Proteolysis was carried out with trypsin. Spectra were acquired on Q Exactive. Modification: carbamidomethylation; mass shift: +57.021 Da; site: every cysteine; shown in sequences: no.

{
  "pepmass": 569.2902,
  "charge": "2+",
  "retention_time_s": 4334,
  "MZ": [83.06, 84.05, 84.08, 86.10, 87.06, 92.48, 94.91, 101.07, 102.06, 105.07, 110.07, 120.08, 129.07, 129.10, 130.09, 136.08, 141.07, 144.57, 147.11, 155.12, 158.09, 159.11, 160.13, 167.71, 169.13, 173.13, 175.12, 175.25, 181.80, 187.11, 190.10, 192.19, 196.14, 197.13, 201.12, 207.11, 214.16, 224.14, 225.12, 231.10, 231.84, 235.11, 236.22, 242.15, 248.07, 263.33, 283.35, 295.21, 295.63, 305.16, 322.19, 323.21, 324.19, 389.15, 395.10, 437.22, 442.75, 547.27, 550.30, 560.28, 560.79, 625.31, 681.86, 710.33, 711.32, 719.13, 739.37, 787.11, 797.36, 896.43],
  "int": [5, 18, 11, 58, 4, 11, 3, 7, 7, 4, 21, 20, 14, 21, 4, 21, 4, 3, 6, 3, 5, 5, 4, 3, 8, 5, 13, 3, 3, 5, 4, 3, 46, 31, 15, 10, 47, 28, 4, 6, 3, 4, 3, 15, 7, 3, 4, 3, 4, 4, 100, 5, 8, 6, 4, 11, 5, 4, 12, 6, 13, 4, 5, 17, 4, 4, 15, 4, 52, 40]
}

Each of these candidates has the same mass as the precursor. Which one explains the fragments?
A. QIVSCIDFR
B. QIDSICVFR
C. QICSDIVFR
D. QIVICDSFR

A
Matches among the b and y ions: 8 for A, 4 for B, 4 for C and 5 for D.

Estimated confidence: 99%
Peak annotations: y1 (175.12); y2 (322.19); y3 (437.22); y4 (550.30); y5 (710.33); y6 (797.36); y7 (896.43); b2 (242.15); y1-NH3 (158.09); y2-NH3 (305.16); b2-H2O (224.14); b2-NH3 (225.12); b3-H2O (323.21); b3-NH3 (324.19); a1 (101.07); a2 (214.16); prec-H2O²⁺ (560.28); int. VS-CO (159.11); int. VS (187.11); int. SC (248.07); int. CID (389.15); imm Q-NH3 (84.05); imm L/I (86.10); imm F (120.08)